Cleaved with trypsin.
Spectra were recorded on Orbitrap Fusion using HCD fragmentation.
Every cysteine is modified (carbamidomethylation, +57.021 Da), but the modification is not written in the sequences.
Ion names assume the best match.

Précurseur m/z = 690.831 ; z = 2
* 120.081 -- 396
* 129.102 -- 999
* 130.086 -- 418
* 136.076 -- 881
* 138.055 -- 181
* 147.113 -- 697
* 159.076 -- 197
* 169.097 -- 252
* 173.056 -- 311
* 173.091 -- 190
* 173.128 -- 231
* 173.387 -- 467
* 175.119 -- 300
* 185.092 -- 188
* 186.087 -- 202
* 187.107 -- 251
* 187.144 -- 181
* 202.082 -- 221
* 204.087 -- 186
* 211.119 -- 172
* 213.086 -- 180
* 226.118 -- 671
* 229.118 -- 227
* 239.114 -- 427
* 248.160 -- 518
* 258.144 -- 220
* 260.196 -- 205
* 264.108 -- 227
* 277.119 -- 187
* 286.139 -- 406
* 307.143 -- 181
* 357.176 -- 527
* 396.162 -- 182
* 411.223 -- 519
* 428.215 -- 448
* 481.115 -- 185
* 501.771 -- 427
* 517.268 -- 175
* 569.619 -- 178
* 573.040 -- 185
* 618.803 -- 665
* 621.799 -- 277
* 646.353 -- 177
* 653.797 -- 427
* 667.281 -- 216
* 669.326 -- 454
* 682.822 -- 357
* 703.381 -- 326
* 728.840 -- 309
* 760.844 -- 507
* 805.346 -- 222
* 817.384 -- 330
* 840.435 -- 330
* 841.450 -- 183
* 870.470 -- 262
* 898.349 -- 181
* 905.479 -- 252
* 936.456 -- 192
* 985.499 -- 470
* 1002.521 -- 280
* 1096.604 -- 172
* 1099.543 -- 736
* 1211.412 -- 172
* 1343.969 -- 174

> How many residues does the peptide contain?
The peptide is 12 residues long.

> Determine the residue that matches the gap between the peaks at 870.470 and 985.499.
They sit 115.029 apart, and that matches aspartate (D) (residue mass 115.027).

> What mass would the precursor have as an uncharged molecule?
First m/z − 1.00728, then × 2: 1379.647 Da.

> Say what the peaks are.
y1 +K at 147.113, y2 +T at 248.160, y3 +Y at 411.223, y8 at 870.470, y9 +D at 985.499, y10 +N at 1099.543, y11^2+ +H at 618.803, b3 +[+43.0058]-THN at 396.162, b6 +DGV at 667.281, y1-H2O at 129.102, y1-NH3 at 130.086, b2-H2O at 264.108, imm F at 120.081, imm Y at 136.076

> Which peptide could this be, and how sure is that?
[+43.0058]-THNDGVFGVYTK (90%)